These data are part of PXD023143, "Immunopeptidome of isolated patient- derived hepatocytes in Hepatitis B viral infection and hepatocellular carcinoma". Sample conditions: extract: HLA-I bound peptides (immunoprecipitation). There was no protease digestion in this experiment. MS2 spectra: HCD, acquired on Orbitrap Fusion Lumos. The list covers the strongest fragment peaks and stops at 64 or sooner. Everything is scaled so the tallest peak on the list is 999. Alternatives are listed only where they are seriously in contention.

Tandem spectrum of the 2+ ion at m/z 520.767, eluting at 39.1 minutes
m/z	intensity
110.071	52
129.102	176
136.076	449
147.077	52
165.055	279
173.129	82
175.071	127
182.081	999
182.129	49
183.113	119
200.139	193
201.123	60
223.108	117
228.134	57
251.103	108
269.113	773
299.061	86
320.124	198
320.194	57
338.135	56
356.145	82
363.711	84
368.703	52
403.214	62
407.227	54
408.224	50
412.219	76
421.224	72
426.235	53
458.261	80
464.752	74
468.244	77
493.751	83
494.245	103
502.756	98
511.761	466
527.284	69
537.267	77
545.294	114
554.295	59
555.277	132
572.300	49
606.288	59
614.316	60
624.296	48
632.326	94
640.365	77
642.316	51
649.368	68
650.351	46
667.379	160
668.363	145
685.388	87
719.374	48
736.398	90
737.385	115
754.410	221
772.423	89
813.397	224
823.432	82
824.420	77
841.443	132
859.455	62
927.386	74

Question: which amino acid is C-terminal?
Y, tyrosine.

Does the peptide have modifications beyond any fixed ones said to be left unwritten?
Modifications to report: none.

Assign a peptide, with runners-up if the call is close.
QVKESLSSY (very high, 99%)

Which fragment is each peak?
182.081,y1
269.113,y2
356.145,y3
813.397,y7
228.134,b2
572.300,b5
685.388,b6
772.423,b7
859.455,b8
251.103,y2-H2O
338.135,y3-H2O
468.244,b4-NH3
554.295,b5-H2O
555.277,b5-NH3
667.379,b6-H2O
668.363,b6-NH3
754.410,b7-H2O
841.443,b8-H2O
421.224,b8-H2O^2+
200.139,a2
511.761,precursor-H2O^2+
147.077,int(SS-CO)
173.129,int(SL-CO)
175.071,int(SS)
183.113,int(SL-H2O)
201.123,int(SL)
458.261,int(KESL)
136.076,immonium Y

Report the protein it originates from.
Apolipoprotein C-II (APOC2, P02655), residues 39 to 47.

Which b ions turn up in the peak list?
b2, b5, b6, b7 and b8.

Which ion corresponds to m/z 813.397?
m/z 813.397 represents y7, namely the last 7 residues (KESLSSY), charge 1+.